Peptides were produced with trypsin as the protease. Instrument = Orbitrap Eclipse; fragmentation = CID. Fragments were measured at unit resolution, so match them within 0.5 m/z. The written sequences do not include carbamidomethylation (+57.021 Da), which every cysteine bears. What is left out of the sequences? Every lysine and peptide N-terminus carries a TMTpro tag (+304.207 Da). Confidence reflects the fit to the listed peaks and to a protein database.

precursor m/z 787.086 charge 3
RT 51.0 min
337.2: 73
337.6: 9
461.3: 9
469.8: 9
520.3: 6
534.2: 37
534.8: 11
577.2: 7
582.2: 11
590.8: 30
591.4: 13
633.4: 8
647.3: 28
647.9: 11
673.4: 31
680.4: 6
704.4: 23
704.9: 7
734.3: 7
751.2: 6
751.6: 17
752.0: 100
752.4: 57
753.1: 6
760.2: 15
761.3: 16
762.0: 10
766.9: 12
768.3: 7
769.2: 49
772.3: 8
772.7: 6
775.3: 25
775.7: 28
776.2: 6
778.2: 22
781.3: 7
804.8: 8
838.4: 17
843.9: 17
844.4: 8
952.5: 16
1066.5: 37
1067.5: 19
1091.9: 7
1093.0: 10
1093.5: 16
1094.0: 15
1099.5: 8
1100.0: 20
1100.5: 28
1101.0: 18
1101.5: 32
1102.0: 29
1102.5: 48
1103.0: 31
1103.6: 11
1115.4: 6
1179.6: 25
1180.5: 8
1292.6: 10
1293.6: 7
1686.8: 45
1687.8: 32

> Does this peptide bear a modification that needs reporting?
No reportable modification.

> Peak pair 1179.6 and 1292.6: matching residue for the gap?
The gap amounts to 113.0; the matching residue is leucine or isoleucine (L/I) at residue mass 113.1.

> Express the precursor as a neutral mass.
It comes to 2358.236 Da, via (m/z − 1.00728) × 3.

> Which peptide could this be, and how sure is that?
RPDHQEIINNGTTLYGAR
Est. probability: 99%

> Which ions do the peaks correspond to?
337.2 b3(2+), 461.3 b1, 469.8 b5(2+), 534.8 b6(2+), 647.3 b8(2+) or y12(2+), 673.4 b3, 680.4 y6, 704.4 b9(2+), 752.4 b10-18(2+), 761.3 b10(2+), 775.7 y14(2+), 838.4 y8, 843.9 y15(2+), 952.5 y9, 1066.5 y10, 1093.5 b17(2+), 1179.6 y11, 1292.6 y12, 1686.8 y15, 1687.8 y15 M+1

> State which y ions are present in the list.
y6, y8, y9, y10, y11, y12, y14 and y15.

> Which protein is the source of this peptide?
Putative secreted protein (KY5_0677, A0A291Q2H6), residues 236 to 253.